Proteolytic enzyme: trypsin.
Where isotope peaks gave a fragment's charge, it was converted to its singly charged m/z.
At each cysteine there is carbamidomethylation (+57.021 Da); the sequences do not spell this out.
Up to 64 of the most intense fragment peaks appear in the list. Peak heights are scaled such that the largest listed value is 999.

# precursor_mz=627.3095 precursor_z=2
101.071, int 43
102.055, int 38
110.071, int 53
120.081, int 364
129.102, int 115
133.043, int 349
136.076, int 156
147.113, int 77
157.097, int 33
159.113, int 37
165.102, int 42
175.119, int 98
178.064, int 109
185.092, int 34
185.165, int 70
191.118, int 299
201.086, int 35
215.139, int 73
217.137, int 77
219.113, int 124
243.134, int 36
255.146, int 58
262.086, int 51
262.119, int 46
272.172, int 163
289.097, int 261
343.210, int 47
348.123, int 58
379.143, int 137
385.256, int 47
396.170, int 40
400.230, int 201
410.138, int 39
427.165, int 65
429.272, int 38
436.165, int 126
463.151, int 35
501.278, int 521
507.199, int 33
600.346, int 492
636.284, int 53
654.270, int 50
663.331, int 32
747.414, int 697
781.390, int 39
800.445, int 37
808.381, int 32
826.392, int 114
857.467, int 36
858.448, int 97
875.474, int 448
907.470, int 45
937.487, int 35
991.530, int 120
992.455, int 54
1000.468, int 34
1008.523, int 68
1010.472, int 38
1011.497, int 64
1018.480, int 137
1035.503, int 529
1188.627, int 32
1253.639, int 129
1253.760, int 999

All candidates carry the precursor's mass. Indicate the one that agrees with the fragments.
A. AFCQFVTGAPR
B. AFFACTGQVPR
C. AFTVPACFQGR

Select A (AFCQFVTGAPR). b and y ion matches: 13 for A, 4 for B and 3 for C.

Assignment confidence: very high, 99%
Explained peaks: 747.41 y7; 1035.50 y9; 501.28 y5; 600.35 y6; 875.47 y8; 120.08 imm F; 133.04 imm C(cam); 191.12 a2; 289.10 CQ internal; 400.23 y4; 272.17 y2; 379.14 b3; 1018.48 y9-NH3; 436.17 FCQ internal; 219.11 b2; 175.12 y1; 858.45 y8-NH3; 255.15 y2-NH3; 654.27 b5; 343.21 y3; 101.07 imm Q; 857.47 y8-H2O; 507.20 b4